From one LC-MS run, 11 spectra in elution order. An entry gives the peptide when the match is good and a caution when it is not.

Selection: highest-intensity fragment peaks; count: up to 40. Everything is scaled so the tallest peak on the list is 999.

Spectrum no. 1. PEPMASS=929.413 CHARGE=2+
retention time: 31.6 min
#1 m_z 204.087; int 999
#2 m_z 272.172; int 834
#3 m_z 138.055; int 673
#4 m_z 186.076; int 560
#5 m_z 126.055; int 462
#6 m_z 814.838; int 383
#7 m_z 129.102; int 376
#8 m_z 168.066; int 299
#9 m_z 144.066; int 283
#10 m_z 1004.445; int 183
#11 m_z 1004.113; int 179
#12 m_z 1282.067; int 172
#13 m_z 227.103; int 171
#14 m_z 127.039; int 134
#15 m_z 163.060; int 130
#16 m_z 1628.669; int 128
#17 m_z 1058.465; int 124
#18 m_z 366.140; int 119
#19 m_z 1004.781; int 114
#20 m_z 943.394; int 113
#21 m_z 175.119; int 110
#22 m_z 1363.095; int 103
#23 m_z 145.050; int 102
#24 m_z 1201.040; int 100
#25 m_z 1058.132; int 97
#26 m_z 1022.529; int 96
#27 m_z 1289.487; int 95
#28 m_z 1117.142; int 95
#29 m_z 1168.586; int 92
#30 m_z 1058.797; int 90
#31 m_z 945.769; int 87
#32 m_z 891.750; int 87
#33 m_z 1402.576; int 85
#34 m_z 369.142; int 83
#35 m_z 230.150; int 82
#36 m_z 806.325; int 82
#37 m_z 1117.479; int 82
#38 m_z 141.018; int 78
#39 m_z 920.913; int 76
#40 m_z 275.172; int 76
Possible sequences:
1. TKPELDDSDTDNHDQK | 0.90
Marked peaks:
275.172 → y2 +QK
1289.487 → y11
1402.576 → y12 +L
1628.669 → y14 +PE
814.838 → y14(2+)
230.150 → b2 +TK
129.102 → y1-H2O
806.325 → y14-NH3(2+)

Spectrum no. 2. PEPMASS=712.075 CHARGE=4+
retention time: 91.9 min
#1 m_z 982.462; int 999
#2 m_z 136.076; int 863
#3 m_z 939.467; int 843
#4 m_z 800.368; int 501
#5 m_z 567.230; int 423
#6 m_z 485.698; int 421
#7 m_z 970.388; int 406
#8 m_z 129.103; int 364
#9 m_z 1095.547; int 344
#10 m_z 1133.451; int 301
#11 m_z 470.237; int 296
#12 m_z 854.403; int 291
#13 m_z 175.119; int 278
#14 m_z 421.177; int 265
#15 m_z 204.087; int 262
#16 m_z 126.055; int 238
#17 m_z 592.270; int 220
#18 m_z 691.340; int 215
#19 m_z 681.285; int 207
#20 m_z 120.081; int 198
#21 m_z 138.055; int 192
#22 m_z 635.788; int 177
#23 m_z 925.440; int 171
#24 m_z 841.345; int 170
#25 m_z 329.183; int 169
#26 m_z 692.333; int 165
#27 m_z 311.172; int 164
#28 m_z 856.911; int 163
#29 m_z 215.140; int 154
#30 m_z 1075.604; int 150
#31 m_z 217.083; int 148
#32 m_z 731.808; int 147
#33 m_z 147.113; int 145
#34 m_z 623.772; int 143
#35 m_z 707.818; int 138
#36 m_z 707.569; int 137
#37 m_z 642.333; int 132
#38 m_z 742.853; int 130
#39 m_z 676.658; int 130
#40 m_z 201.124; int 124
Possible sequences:
1. TRHDSEDEYIDTLDSEPEATTQHR | 0.90
Marked peaks:
175.119 → y1 +R
642.333 → y5
939.467 → y8 +PEA
470.237 → y8(2+)
635.788 → y11(2+) +DSE
692.333 → y12(2+) +L
742.853 → y13(2+) +T
800.368 → y14(2+) +D
856.911 → y15(2+) +I
841.345 → b7
421.177 → b7(2+)
970.388 → b8 +E
485.698 → b8(2+)
1133.451 → b9 +Y
567.230 → b9(2+)
623.772 → b10(2+) +I
681.285 → b11(2+) +D
731.808 → b12(2+) +T
707.569 → precursor-H2O(4+)
707.818 → precursor-NH3(4+)
215.140 → internal TL
217.083 → internal SE
136.076 → immonium Y

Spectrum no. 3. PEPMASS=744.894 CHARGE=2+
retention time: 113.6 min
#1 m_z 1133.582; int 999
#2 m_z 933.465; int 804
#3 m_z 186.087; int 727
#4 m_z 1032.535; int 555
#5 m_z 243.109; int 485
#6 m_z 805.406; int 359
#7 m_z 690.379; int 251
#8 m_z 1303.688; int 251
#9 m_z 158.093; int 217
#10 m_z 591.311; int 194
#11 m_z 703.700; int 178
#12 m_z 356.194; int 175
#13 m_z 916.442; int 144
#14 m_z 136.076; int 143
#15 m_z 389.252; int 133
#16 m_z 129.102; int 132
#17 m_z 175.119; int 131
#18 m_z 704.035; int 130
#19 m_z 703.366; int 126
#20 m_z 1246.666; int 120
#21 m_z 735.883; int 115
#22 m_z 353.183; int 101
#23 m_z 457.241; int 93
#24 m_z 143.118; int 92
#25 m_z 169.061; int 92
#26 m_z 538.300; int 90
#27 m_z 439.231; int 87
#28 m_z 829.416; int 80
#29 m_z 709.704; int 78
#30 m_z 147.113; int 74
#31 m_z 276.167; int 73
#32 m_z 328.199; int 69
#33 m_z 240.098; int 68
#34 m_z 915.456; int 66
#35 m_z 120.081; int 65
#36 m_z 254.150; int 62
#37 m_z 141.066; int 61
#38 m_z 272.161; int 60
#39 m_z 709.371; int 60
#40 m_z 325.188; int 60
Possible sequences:
1. NAGLTVQDVSDITR | 0.99
Marked peaks:
175.119 → y1 +R
276.167 → y2 +T
389.252 → y3 +I
591.311 → y5 +SD
690.379 → y6 +V
805.406 → y7 +D
933.465 → y8 +Q
1032.535 → y9 +V
1133.582 → y10 +T
1246.666 → y11 +L
1303.688 → y12 +G
186.087 → b2 +NA
243.109 → b3 +G
356.194 → b4 +L
457.241 → b5 +T
915.456 → y8-H2O
916.442 → y8-NH3
169.061 → b2-NH3
439.231 → b5-H2O
538.300 → b6-H2O
158.093 → a2
328.199 → a4
735.883 → precursor-H2O(2+)
254.150 → internal GLT-H2O
272.161 → internal GLT

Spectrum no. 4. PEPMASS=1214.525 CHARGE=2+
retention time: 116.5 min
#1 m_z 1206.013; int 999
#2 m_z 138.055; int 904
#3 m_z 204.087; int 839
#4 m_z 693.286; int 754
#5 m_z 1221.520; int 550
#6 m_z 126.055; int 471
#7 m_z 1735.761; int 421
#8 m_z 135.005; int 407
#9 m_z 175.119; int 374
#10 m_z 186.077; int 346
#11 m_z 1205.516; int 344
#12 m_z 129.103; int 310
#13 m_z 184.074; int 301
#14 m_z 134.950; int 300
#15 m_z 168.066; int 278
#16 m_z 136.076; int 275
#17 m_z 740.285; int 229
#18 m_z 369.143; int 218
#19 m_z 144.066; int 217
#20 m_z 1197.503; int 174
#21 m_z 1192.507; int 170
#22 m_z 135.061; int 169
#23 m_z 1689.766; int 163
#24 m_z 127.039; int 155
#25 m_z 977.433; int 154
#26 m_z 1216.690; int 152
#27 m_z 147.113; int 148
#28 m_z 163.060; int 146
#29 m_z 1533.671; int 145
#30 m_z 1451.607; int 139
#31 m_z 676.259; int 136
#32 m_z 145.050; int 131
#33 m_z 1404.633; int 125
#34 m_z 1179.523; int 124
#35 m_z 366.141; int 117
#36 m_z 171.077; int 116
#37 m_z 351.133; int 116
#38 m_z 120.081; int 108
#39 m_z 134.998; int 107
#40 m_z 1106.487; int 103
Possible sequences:
1. RYEEDLWNDTEYTSSYGSGR | 0.90
Marked peaks:
175.119 → y1 +R
977.433 → y9
1735.761 → y15
693.286 → b5
1106.487 → b8 +LWN
1221.520 → b9 +D
1451.607 → b11 +TE
676.259 → b5-NH3
1205.516 → precursor-H2O(2+)
1206.013 → precursor-NH3(2+)
136.076 → immonium Y

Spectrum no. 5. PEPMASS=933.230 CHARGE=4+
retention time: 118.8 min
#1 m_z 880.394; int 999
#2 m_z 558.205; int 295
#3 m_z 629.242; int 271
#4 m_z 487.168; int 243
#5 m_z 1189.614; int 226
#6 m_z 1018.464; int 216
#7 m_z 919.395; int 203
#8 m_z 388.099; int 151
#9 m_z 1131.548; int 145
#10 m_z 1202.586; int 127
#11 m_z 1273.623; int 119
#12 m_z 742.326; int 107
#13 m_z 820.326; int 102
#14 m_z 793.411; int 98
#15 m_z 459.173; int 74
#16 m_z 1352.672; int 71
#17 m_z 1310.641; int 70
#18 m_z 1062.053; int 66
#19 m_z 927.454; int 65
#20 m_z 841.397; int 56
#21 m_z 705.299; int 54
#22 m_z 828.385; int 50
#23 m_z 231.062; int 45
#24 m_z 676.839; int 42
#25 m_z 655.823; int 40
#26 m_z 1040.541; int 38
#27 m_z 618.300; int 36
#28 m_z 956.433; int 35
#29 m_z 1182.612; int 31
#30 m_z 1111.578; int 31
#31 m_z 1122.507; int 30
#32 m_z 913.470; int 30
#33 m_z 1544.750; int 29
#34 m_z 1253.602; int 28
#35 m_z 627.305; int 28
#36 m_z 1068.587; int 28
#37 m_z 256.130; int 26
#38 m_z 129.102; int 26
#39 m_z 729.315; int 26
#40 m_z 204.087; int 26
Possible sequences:
1. AENEKPTADPSLVPASPISPIAPHPPPPSYSPSEPR | 0.60
Marked peaks:
1310.641 → y12
655.823 → y12(2+)
1544.750 → y14 +PH
913.470 → y17(2+) +PIA
1062.053 → y20(2+) +PIS
1189.614 → y23(2+) +PAS
793.411 → y23(3+)
956.433 → b9
1253.602 → b12 +PSL
627.305 → b12(2+)
1352.672 → b13 +V
676.839 → b13(2+)
1122.507 → b11-H2O
618.300 → b12-H2O(2+)
256.130 → internal PAS

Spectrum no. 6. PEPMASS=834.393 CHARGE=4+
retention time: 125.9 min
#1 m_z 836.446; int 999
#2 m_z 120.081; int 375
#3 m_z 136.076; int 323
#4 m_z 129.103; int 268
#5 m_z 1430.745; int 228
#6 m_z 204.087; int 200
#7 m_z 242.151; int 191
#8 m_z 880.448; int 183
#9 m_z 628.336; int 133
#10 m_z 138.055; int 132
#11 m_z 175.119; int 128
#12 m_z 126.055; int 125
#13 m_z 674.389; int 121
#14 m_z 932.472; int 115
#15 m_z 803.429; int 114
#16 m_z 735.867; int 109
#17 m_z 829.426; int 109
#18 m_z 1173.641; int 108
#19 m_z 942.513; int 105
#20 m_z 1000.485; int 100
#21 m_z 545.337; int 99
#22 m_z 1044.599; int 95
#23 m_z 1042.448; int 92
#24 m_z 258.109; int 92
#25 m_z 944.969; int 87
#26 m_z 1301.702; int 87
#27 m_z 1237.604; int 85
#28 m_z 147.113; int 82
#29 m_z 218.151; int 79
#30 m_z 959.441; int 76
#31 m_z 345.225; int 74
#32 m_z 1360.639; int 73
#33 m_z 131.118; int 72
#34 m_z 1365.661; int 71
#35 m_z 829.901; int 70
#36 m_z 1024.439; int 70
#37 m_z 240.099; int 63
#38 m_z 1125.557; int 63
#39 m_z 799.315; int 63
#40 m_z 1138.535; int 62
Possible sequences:
1. FGYSQSDGTVFEQEGTLKNEGQEEESLAVR | 0.90
Marked peaks:
175.119 → y1 +R
345.225 → y3 +AV
545.337 → y5 +SL
674.389 → y6 +E
803.429 → y7 +E
932.472 → y8 +E
1360.639 → y12
880.448 → y16(2+)
944.969 → y17(2+) +E
1042.448 → b10
735.867 → y13-H2O(2+)
1000.485 → y18-NH3(2+)
1138.535 → y20-NH3(2+)
1024.439 → b10-H2O
120.081 → immonium F
136.076 → immonium Y

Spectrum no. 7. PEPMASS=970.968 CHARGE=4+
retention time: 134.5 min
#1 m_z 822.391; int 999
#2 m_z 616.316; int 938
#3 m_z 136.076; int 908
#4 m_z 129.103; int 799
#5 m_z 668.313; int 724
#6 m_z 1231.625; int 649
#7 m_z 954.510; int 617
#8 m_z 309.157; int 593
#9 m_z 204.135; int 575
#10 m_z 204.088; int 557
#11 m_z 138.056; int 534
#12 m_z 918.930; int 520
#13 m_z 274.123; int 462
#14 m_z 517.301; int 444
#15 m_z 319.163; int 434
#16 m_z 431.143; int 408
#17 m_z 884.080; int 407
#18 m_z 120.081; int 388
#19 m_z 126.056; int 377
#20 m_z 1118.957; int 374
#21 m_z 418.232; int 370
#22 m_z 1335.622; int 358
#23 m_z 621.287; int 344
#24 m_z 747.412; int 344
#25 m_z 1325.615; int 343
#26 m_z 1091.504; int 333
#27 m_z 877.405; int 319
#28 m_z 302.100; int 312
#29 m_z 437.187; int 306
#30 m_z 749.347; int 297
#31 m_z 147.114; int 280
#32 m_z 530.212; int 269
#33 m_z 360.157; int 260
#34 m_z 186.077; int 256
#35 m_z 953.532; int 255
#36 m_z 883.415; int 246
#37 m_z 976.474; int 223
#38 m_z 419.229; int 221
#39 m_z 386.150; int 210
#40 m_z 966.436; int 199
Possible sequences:
1. YTQVVEKPFHISQAAMDTSTGDNEPC[Carbamidomethyl]QVMVVVDGK | 0.60
Marked peaks:
147.114 → y1 +K
204.135 → y2 +G
319.163 → y3 +D
418.232 → y4 +V
517.301 → y5 +V
747.412 → y7 +MV
1231.625 → y11
616.316 → y11(2+)
1325.615 → b24(2+)
884.080 → b24(3+)
129.103 → y1-H2O
274.123 → internal AAM
386.150 → internal PC[Carbamidomethyl]Q
120.081 → immonium F
136.076 → immonium Y

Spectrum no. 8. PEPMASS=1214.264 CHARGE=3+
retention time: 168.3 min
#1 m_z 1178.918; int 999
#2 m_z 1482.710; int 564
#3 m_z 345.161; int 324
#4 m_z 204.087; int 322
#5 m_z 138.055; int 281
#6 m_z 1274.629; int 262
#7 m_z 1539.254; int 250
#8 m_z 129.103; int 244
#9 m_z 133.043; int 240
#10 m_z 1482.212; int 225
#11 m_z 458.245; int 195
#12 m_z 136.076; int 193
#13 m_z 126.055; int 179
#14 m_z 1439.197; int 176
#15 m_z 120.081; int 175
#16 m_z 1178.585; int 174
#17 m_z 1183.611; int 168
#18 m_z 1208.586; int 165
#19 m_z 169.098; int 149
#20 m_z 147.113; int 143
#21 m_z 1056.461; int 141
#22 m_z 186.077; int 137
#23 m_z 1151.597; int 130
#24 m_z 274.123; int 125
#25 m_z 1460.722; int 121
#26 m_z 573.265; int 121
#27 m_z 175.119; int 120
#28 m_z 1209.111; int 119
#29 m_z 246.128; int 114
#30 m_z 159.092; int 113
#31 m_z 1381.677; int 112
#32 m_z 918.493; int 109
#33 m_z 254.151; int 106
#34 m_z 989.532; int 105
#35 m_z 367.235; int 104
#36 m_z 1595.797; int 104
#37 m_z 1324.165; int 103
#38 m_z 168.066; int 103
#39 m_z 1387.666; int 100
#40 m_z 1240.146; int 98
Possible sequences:
1. KPLVAWC[Carbamidomethyl]IGTC[Carbamidomethyl]SDMFTSEVQFGHAGSLAGSAVEK | 0.60
Marked peaks:
147.113 → y1 +K
918.493 → y10
989.532 → y11 +A
1183.611 → y13 +GH
129.103 → y1-H2O
1208.586 → precursor-NH3(3+)
120.081 → immonium F
133.043 → immonium C(cam)
159.092 → immonium W

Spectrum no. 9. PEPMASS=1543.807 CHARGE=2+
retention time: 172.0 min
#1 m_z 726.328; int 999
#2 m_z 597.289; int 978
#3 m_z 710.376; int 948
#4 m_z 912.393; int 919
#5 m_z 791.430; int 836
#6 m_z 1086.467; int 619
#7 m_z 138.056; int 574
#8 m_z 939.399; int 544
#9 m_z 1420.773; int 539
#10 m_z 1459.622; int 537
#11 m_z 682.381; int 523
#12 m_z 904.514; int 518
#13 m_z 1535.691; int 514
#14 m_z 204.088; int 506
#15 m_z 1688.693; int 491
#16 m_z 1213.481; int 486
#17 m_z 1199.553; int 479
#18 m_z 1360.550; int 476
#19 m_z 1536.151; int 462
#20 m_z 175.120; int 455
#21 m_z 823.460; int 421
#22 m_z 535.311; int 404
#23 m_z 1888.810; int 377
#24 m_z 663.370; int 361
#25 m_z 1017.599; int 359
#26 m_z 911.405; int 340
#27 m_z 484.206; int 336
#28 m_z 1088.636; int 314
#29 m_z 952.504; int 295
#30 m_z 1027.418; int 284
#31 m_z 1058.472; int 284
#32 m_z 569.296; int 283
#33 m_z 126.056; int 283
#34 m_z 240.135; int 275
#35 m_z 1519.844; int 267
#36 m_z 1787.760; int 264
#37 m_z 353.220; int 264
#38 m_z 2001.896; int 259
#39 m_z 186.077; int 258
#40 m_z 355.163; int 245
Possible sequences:
1. [Gln->pyro-Glu]-QKDELIIEGNSLEDVSSSAALIQQSTTVK | 0.99
Marked peaks:
535.311 → y5
663.370 → y6 +Q
791.430 → y7 +Q
904.514 → y8 +I
1017.599 → y9 +L
1088.636 → y10 +A
1420.773 → y14
1519.844 → y15 +V
240.135 → b2 +[Gln->pyro-Glu]-QK
355.163 → b3 +D
484.206 → b4 +E
597.289 → b5 +L
710.376 → b6 +I
823.460 → b7 +I
952.504 → b8 +E
569.296 → a5
682.381 → a6

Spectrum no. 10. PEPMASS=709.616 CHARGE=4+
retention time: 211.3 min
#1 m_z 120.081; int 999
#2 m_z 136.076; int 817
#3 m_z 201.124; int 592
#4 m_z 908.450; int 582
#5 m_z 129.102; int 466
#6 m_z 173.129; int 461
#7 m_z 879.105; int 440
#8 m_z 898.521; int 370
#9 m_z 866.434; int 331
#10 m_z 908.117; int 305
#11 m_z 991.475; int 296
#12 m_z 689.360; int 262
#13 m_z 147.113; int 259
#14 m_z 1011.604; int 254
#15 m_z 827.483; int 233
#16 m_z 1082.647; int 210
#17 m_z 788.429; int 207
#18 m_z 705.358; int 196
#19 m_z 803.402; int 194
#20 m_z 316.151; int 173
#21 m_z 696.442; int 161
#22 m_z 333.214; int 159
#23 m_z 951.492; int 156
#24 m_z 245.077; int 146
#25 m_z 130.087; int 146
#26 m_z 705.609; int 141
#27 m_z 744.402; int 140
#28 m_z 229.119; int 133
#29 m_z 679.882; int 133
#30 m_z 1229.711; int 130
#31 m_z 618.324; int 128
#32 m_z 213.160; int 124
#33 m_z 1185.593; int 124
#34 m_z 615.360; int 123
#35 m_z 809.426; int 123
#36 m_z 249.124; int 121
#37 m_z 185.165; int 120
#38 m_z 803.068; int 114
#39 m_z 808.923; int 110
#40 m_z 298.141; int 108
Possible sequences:
1. LSDIDKDGFLDEEEFALAMHLISVK | 0.99
Marked peaks:
147.113 → y1 +K
333.214 → y3 +SV
696.442 → y6 +HLI
827.483 → y7 +M
898.521 → y8 +A
1011.604 → y9 +L
1082.647 → y10 +A
1229.711 → y11 +F
615.360 → y11(2+)
679.882 → y12(2+) +E
744.402 → y13(2+) +E
808.923 → y14(2+) +E
866.434 → y15(2+) +D
803.068 → y21(3+)
879.105 → y23(3+) +DI
908.117 → y24(3+) +S
201.124 → b2 +LS
316.151 → b3 +D
991.475 → b9
129.102 → y1-H2O
130.087 → y1-NH3
298.141 → b3-H2O
173.129 → a2
705.358 → precursor-NH3(4+)
229.119 → internal DI
245.077 → internal DE
120.081 → immonium F
705.609 → precursor-NH3(4+) M+1
803.402 → y21(3+) M+1
809.426 → y14(2+) M+1
908.450 → y24(3+) M+1

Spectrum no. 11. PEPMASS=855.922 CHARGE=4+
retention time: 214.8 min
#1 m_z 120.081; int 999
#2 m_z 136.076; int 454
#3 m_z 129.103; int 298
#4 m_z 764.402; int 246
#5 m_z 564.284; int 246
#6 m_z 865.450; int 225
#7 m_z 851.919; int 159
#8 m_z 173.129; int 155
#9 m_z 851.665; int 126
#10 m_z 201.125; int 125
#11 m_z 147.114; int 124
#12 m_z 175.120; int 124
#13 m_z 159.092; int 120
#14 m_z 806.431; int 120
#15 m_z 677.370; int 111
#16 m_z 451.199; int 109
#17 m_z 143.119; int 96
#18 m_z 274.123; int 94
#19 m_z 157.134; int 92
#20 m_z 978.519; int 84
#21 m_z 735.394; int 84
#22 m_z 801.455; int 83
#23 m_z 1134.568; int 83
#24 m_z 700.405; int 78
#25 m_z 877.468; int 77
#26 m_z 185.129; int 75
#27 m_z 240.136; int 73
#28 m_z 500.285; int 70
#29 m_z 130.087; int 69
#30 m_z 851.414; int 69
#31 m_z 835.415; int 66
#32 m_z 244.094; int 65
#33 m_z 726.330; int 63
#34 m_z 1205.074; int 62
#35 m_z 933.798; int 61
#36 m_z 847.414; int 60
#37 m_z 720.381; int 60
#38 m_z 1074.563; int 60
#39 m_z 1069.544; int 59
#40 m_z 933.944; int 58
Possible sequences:
1. LADQC[Carbamidomethyl]TGLQGFLIFHSFGGGTGSGFTSLLM[Oxidation]ER | 0.90
Marked peaks:
175.120 → y1 +R
451.199 → y3 +M[Oxidation]E
564.284 → y4 +L
677.370 → y5 +L
764.402 → y6 +S
865.450 → y7 +T
1069.544 → y9 +GF
185.129 → b2 +LA
1205.074 → b24(2+)
500.285 → y4-CH4SO
700.405 → y6-CH4SO
801.455 → y7-CH4SO
157.134 → a2
851.665 → precursor-NH3(4+)
173.129 → internal SL-CO
201.125 → internal SL
244.094 → internal DQ
120.081 → immonium F
851.919 → precursor-NH3(4+) M+1

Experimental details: Species: Bombyx mori. Recorded for this sample: extract: HILIC glycopeptide enrichment, trypsin in-solution digest. Digestion enzyme: trypsin. Fragment spectra were generated by HCD and measured on Q Exactive HF.